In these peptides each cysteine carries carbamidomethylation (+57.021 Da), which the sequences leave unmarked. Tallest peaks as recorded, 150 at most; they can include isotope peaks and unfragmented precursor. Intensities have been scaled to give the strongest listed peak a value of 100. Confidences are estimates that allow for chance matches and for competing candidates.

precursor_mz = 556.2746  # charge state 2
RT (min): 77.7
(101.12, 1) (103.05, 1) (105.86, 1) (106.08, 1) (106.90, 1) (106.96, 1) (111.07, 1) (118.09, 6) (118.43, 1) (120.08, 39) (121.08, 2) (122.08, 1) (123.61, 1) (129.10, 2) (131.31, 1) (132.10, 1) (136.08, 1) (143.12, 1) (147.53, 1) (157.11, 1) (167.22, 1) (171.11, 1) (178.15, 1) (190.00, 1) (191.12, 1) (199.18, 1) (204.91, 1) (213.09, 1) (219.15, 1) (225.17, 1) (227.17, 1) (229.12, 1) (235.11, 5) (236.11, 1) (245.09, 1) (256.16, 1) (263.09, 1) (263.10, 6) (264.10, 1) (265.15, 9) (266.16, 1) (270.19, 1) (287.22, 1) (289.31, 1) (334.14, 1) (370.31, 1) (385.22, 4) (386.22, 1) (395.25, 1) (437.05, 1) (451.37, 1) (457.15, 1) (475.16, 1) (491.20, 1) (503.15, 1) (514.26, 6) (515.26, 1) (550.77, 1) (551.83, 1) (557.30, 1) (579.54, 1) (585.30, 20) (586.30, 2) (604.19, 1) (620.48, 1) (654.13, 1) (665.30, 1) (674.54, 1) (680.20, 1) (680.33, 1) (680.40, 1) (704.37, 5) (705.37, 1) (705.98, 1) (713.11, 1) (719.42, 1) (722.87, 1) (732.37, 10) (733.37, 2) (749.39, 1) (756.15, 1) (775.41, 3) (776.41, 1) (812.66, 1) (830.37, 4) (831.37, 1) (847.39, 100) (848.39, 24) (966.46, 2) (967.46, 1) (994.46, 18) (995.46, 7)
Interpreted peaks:
y1: 118.09
imm(F): 120.08
imm(F) 13C: 121.08
internal-LD: 229.12
internal-FD-CO: 235.11
internal-FD-CO 13C: 236.11
internal-FD: 263.10
internal-FD 13C: 264.10
y2: 265.15
y2 13C: 266.16
b2: 270.19
internal-AFD: 334.14
b3: 385.22
b3 13C: 386.22
b4: 514.26
b4 13C: 515.26
a5: 557.30
b5: 585.30
b5 13C: 586.30
a6: 704.37
a6 13C: 705.37
b6: 732.37
b6 13C: 733.37
b7-NH3: 830.37
b7-NH3 13C: 831.37
b7: 847.39
b7 13C: 848.39
a8: 966.46
a8 13C: 967.46
b8: 994.46
b8 13C: 995.46
Candidates, best first:
#1 RLDEAFDFV: 99%
Mods: none; Elemental formula: C51H74N12O16; Error: +0.1 ppm; Share of listed intensity explained: 89%; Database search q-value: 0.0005; Source protein: Dual specificity protein phosphatase 2 (DUSP2, Q05923); Location: 279-287; Order taken from the database: R1-L2

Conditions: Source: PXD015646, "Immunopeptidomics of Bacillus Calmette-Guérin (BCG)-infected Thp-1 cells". Experimental condition: organism: Homo sapiens infected with Mycobacterium bovis BCG; strain: THP-1; material: macrophage-like cells (PMA-differentiated); treatment: infection with BCG-GFP; extract: HLA class I-bound peptides (W6/32 immunoprecipitation); fraction: pooled odd HPLC fractions. These are peptides measured without any protease digest. Data acquired on Orbitrap Fusion Lumos.